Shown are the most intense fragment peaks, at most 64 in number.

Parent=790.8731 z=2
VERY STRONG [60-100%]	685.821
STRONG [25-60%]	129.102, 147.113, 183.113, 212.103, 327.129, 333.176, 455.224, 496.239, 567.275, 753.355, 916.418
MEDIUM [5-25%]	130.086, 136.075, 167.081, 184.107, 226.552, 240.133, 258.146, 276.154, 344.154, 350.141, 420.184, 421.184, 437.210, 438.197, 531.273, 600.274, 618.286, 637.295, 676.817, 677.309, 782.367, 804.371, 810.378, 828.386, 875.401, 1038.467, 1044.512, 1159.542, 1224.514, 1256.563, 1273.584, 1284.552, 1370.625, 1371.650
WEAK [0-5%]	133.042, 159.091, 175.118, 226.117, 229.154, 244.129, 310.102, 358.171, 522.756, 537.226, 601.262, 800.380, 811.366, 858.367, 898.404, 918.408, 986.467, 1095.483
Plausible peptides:
1) (pyro)-QVPNDKYWAYGEK	0.99
PTMs: cyclisation to pyroglutamate on the N-terminus; Molecular formula: C74H101N17O22; Bonds covered: 11 of 12; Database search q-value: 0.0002; Neutral mass: 1579.732 Da; Residues the ladder does not order: Q1-V2
Assigned peaks: {"685.821": "y11^2", "916.418": "y7", "327.129": "int(PND)", "333.176": "y3", "753.355": "y6", "129.102": "y1-H2O", "147.113": "y1", "496.239": "y4", "567.275": "y5", "212.103": "int(PN)", "183.113": "a2", "455.224": "int(PNDK)", "677.309": "y11-NH3^2", "130.086": "y1-NH3", "1159.542": "y9", "1044.512": "y8", "136.075": "imm. Y", "1273.584": "y10", "618.286": "int(PNDKY)", "828.386": "b7", "258.146": "y2-H2O", "276.154": "y2", "184.107": "int(PN-CO)", "804.371": "int(PNDKYW)", "1256.563": "y10-NH3", "637.295": "y10^2", "676.817": "y11-H2O^2", "810.378": "b7-H2O", "421.184": "int(YWA)", "1370.625": "y11", "811.366": "b7-NH3", "522.756": "y8^2", "358.171": "int(NDK)", "159.091": "imm. W", "898.404": "y7-H2O", "244.129": "int(DK)", "537.226": "b5"}

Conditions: The sample is from Fervidobacterium changbaicum. Conditions of this sample: strain: CBS-1; genome: CP026721. Enzyme: trypsin. Mass spectrometer: Orbitrap Exploris 480.